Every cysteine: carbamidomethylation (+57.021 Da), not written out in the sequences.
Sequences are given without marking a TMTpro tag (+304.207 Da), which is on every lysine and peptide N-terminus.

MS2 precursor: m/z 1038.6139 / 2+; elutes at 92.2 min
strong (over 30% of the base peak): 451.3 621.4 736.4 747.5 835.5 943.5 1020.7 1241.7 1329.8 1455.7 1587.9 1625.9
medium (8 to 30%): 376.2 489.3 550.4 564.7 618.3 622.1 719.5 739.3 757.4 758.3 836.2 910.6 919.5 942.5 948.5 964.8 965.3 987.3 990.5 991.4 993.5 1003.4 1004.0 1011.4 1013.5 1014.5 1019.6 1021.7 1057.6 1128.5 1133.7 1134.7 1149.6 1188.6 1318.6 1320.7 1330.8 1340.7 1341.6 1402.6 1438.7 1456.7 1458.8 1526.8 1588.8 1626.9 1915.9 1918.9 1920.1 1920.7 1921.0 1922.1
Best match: AIEEPVNAIVDAVK
How sure: 0.99
Not ruled out: nothing close
PTMs: only the fixed ones | Calculated monoisotopic mass: 2075.2124 Da | Bond coverage: 12 of 13 | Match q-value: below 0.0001 | Protein: Cell shape-determining protein MreB (mreB, A0A291Q8E6) | Stretches of unproven order: P5-V6
Peak annotations:
m/z 1329.8: y10
m/z 1455.7: b11
m/z 747.5: b4
m/z 1625.9: b13
m/z 1241.7: b9
m/z 621.4: y3
m/z 451.3: y1
m/z 835.5: y5
m/z 943.5: b6
m/z 736.4: y4
m/z 1587.9: y12
m/z 618.3: b3
m/z 1526.8: b12
m/z 1340.7: b10
m/z 1019.6: y7
m/z 1458.8: y11
m/z 1330.8: y10+i
m/z 1128.5: b8
m/z 489.3: b2
m/z 550.4: y2
m/z 1588.8: y12+i
m/z 1626.9: b13+i
m/z 948.5: y6
m/z 1133.7: y8
m/z 1456.7: b11+i
m/z 719.5: a4 or y4-17
m/z 1057.6: b7
m/z 376.2: b1
m/z 1341.6: b10+i
m/z 1438.7: b11-17
m/z 1134.7: y8+i

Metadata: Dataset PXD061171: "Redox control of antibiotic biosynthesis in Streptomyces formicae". Sampled organism(s): Streptomyces formicae. Conditions of this sample: material: whole-cell biomass; medium: SFM agar; time: 5 days growth. The proteins were cleaved with trypsin. Fragmentation: CID; instrument: Orbitrap Eclipse. Low-resolution MS/MS; allow 0.5 m/z on fragment masses.